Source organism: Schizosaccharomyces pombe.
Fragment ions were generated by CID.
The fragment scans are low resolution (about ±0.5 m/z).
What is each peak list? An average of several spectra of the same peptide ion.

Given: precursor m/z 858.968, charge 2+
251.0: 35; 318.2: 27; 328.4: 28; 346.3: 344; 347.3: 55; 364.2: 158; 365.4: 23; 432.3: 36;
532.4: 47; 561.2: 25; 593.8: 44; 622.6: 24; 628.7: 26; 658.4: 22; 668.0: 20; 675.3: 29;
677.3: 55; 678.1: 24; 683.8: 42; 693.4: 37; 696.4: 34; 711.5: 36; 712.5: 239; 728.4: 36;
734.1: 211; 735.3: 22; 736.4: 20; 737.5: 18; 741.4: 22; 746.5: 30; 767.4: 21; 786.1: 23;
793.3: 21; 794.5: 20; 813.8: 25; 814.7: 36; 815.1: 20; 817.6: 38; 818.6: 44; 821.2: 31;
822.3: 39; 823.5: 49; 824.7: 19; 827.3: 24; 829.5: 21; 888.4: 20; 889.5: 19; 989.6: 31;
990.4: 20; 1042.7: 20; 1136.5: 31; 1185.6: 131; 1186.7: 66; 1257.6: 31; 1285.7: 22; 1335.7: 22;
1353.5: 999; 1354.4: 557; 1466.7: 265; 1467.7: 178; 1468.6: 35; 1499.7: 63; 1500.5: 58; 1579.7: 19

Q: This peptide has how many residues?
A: The peptide is 17 residues long.

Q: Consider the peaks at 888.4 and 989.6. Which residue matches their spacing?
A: The residue matching the gap of 101.2 is threonine (T), residue mass 101.0.

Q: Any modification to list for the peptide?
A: None to report.

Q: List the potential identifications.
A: HIIPAPVTAAANEVDAK 0.99

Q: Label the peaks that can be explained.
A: 251.0 (b2), 346.3 (b3-18), 364.2 (b3), 365.4 (b3+i), 432.3 (y4), 532.4 (b5), 561.2 (y5), 658.4 (y6-17), 675.3 (y6), 677.3 (y14^2), 734.1 (y15^2), 746.5 (y7), 829.5 (b8), 888.4 (y9), 989.6 (y10), 990.4 (y10+i), 1042.7 (b11), 1185.6 (y12), 1186.7 (y12+i), 1285.7 (b13), 1335.7 (y14-18), 1353.5 (y14), 1354.4 (y14+i), 1466.7 (y15), 1467.7 (y15+i), 1499.7 (b15), 1500.5 (b15+i)